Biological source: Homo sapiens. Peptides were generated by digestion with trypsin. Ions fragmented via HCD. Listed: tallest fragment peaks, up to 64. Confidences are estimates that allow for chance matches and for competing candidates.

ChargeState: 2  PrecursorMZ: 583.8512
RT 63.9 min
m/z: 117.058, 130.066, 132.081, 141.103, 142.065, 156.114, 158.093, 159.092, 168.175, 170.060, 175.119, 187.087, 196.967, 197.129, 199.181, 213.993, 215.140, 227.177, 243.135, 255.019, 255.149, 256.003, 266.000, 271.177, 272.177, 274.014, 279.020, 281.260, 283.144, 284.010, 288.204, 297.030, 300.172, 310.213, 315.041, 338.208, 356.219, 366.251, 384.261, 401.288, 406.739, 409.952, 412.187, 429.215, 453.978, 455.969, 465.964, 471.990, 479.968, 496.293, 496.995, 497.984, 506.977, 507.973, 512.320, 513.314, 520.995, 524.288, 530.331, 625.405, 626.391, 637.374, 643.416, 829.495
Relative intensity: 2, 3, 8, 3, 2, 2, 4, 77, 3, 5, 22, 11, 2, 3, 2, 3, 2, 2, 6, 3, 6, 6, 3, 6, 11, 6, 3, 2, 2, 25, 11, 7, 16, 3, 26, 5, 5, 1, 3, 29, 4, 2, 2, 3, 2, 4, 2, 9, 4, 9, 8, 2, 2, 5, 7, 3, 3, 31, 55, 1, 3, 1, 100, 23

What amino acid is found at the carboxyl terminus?
R (arginine).

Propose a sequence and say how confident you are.
#1 [Gln->pyro-Glu]-QLLWLELLR | 0.99

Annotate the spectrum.
y1-NH3+: 158.093
imm(W): 159.092
y1+: 175.119
a2+: 197.129
internal LL-CO: 199.181
internal LE-CO: 215.140
internal LL: 227.177
internal LE: 243.135
y2-NH3+: 271.177
internal LW-CO: 272.177
y2+: 288.204
internal LW: 300.172
a3+: 310.213
b3+: 338.208
internal LEL: 356.219
y3-NH3+: 384.261
y3+: 401.288
y6-NH3++: 406.739
internal WLE: 429.215
a4+: 496.293
y4-H2O+: 512.320
b4+: 524.288
y4+: 530.331
y5-H2O+: 625.405
y5-NH3+: 626.391
b5+: 637.374
y5+: 643.416
y6+: 829.495

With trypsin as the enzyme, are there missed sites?
No missed cleavages.

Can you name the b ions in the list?
b3, b4 and b5.

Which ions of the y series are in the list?
y1, y2, y3, y4, y5 and y6.

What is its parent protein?
Proline dehydrogenase 1, mitochondrial (PRODH, O43272), residues 580 to 588.